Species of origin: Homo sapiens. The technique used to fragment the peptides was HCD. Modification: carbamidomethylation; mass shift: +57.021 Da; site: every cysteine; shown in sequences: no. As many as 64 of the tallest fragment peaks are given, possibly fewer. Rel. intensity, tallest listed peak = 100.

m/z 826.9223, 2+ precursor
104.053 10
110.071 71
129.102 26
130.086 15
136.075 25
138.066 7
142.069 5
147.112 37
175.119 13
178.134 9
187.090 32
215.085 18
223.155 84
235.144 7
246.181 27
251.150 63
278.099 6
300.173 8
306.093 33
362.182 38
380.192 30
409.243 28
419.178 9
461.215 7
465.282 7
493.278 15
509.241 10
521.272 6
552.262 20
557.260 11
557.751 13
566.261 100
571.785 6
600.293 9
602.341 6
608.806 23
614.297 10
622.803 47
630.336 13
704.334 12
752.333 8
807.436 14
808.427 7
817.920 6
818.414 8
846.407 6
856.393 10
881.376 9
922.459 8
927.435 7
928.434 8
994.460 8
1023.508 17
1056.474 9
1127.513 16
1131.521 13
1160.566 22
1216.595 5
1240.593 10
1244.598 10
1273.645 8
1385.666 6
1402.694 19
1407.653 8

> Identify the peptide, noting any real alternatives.
HIELHTDGNNIYVK
Estimated probability: 0.99

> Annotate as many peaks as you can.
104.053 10 none
110.071 71 Imm-H
129.102 26 y(1)-H2O
130.086 15 y(1)-NH3
136.075 25 Imm-Y
138.066 7 none
142.069 5 none
147.112 37 y(1)
175.119 13 none
178.134 9 none
187.090 32 none
215.085 18 none
223.155 84 a(2)
235.144 7 none
246.181 27 y(2)
251.150 63 b(2)
278.099 6 none
300.173 8 none
306.093 33 none
362.182 38 b(3)-H2O
380.192 30 b(3)
409.243 28 y(3)
419.178 9 none
461.215 7 none
465.282 7 a(4)
493.278 15 b(4)
509.241 10 b(9)^2
521.272 6 none
552.262 20 none
557.260 11 b(10)-H2O^2
557.751 13 b(10)-NH3^2
566.261 100 b(10)^2
571.785 6 y(10)-H2O^2
600.293 9 none
602.341 6 a(5)
608.806 23 none
614.297 10 none
622.803 47 b(11)^2
630.336 13 b(5)
704.334 12 b(12)^2
752.333 8 none
807.436 14 y(7)
808.427 7 none
817.920 6 precursor-H2O^2
818.414 8 precursor-NH3^2
846.407 6 b(7)
856.393 10 none
881.376 9 none
922.459 8 y(8)
927.435 7 none
928.434 8 none
994.460 8 none
1023.508 17 y(9)
1056.474 9 none
1127.513 16 none
1131.521 13 b(10)
1160.566 22 y(10)
1216.595 5 none
1240.593 10 none
1244.598 10 b(11)
1273.645 8 y(11)
1385.666 6 y(12)-NH3
1402.694 19 y(12)
1407.653 8 b(12)

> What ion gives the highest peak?
That peak, m/z 566.261, is b(10)^2: the first 10 residues (HIELHTDGNN), charge 2+.

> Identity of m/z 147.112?
m/z 147.112 corresponds to y(1), i.e. the last residue (K), charge 1+.